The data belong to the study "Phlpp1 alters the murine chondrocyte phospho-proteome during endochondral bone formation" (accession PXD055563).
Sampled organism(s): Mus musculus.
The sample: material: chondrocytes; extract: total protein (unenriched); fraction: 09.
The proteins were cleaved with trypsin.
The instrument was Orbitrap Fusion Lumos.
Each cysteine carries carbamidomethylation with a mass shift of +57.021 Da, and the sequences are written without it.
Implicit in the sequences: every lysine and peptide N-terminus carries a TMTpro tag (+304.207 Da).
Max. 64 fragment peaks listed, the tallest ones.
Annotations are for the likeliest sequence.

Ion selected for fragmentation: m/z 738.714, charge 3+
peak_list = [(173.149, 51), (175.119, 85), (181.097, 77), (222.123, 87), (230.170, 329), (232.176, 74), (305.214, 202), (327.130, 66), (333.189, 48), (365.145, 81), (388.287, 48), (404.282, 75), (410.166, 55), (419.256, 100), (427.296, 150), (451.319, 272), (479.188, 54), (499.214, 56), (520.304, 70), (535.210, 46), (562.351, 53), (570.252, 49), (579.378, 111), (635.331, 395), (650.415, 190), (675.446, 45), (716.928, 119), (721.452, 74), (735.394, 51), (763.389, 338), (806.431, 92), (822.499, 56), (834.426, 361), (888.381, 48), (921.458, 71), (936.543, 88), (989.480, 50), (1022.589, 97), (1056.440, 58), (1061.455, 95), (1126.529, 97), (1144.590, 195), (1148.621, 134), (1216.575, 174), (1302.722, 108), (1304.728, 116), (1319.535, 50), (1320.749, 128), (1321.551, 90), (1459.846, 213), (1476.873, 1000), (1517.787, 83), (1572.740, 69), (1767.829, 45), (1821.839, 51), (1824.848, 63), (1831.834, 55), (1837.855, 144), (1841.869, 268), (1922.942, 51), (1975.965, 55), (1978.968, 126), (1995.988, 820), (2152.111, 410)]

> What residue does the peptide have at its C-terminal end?
Lysine, written K.

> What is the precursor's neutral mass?
Neutral mass: 2213.120 Da; formula: (m/z − 1.00728) × 3.

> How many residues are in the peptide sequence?
15 residues.

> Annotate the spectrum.
451.319 (y(1) +K), 579.378 (y(2) +Q), 650.415 (y(3) +A), 721.452 (y(4) +A), 822.499 (y(5) +T), 936.543 (y(6) +N), 1148.621 (y(8) +PD), 419.256 (b(1) +N), 520.304 (b(2) +T), 635.331 (b(3) +D), 763.389 (b(4) +Q), 834.426 (b(5) +A), 562.351 (y(2)-NH3), 735.394 (a(4)), 806.431 (a(5)), 327.130 (int. PDN), 499.214 (int. PDNTA), 570.252 (int. PDNTAA), 305.214 (cleaved tag)

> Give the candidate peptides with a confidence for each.
NTDQATMPDNTAAQK, very strong

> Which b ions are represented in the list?
b1, b2, b3, b4 and b5.

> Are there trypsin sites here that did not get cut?
Missed cleavages: none.

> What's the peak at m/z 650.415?
That peak, m/z 650.415, is y(3): the last 3 residues (AQK), charge 1+.

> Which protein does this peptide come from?
Myosin-14 (Myh14, Q6URW6), residues 389 to 403.